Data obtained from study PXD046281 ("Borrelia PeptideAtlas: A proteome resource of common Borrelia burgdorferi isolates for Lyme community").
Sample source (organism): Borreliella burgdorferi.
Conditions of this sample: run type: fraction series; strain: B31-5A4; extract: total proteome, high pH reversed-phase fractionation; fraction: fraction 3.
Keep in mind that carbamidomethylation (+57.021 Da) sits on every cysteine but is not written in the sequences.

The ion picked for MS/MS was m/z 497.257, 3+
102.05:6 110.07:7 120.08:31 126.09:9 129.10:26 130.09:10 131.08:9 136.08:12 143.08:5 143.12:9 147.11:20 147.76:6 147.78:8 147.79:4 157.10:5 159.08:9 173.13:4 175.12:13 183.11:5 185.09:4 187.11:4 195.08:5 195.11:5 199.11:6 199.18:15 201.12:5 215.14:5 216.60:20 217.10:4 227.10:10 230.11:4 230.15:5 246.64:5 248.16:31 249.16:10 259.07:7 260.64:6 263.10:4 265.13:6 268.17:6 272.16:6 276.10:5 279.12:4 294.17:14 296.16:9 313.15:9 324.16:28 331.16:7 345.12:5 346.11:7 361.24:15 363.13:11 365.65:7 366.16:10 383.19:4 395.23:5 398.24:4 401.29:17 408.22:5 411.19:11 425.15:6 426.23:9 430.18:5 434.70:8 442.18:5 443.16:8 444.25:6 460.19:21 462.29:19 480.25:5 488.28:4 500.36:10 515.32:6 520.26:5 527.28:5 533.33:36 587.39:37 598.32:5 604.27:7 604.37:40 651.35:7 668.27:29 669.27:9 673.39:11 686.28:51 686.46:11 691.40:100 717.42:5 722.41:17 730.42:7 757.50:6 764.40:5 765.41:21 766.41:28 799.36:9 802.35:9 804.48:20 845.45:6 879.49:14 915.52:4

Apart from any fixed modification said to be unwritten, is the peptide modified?
Yes. Present: oxidation on M2.

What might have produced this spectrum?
{"QM[Oxidation]SPPEISAATLTK": "almost certain"}

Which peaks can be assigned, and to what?
- y7, 691.40
- b6, 686.28
- y6, 604.37
- y5, 533.33
- y2, 248.16
- b6-H2O, 668.27
- internal-PPE, 324.16
- y1-H2O, 129.10
- b4, 460.19
- y8, 804.48
- y1, 147.11
- y4, 462.29
- y3, 361.24
- y7-H2O, 673.39
- internal-SPPE, 411.19
- b3, 363.13
- internal-PE, 227.10
- y2 M+1, 249.16
- y1-NH3, 130.09
- b6-H2O M+1, 669.27
- internal-SA, 159.08
- internal-SA-CO, 131.08
- b7, 799.36
- b4-NH3, 443.16
- internal-SAAT, 331.16
- b3-NH3, 346.11
- b2-NH3, 259.07
- internal-PE-CO, 199.11
- y5-H2O, 515.32
- internal-ISA, 272.16
- imm E, 102.05
- internal-IS-H2O, 183.11
- b4-H2O, 442.18
- y2-H2O, 230.15
- internal-AA, 143.08
- internal-PP, 195.11
- b3-H2O, 345.12
- internal-SP-CO, 157.10
- internal-TL, 215.14
- internal-IS, 201.12
- b2, 276.10
- internal-SP, 185.09
- y9-H2O, 915.52
- internal-IS-CO, 173.13
- internal-SAA, 230.11

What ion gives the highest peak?
At m/z 691.40 the ion is y7, which denotes the last 7 residues (SAATLTK), charge 1+.